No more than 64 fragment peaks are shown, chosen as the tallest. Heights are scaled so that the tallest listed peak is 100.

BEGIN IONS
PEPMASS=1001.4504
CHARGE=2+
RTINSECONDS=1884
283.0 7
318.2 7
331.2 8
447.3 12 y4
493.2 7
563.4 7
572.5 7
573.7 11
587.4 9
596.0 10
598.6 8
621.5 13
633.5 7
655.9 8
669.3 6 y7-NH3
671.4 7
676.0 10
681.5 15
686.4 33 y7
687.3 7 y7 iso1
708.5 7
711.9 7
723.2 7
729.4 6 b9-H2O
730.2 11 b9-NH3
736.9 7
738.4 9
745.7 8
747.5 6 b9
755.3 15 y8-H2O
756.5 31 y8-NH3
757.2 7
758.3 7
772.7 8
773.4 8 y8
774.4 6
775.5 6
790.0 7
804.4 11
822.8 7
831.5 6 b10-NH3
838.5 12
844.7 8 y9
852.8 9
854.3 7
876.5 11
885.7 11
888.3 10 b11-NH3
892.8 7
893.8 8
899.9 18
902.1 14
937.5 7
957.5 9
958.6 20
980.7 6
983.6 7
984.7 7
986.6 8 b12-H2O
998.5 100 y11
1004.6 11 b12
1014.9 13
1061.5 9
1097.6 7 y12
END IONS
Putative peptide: GEMGGGSGNTGVPGASPAAEGNK
P(correct): 90%
Modifications: none
Observed mass: 2000.886 Da
Peptide ends: one end was not made by the enzyme
Stretches of unproven order: G1-N9, T10-G11, P13-G14, P17-A19, E20-K23

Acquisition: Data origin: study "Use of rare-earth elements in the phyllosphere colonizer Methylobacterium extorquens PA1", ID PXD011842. Sample from Methylorubrum extorquens PA1. Experimental condition: strain: PA1; material: bacterial cells. Proteins were digested with trypsin. Setup: Orbitrap Fusion, HCD. Fragment masses are of low resolution, good to about 0.5 m/z.